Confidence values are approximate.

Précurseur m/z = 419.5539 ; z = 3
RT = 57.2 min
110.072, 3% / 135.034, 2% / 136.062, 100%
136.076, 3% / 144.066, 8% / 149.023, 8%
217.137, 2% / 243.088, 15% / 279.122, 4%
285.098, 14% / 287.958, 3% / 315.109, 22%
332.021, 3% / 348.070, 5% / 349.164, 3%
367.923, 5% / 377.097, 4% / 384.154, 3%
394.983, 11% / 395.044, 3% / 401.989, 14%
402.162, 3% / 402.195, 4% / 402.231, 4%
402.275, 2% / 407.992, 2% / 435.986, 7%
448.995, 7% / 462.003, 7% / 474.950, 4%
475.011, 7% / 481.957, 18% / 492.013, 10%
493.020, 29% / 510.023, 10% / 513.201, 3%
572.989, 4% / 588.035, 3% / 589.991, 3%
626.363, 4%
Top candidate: MLDHLKLHSY (prob. 0.55) or MDKFLRVNFS (prob. 0.05)
More than one peptide fits the precursor and some of the fragments.
Neutral mass: 1255.640 Da
What each peak is (best match):
110.072	immonium H
136.076	immonium Y
217.137	a2

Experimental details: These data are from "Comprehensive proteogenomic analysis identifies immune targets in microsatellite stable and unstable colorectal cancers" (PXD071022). Biological source: Homo sapiens. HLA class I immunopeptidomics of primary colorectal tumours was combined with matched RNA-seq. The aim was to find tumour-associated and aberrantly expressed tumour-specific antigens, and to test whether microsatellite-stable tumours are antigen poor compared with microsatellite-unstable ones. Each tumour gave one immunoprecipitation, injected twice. Conditions of this sample: material: primary tumor tissue (rectum); clinical group: rectum adenocarcinoma; extract: HLA class I peptides (W6/32 immunoprecipitation). Proteolytic digestion was not part of the sample preparation. Instrument | Orbitrap Ascend.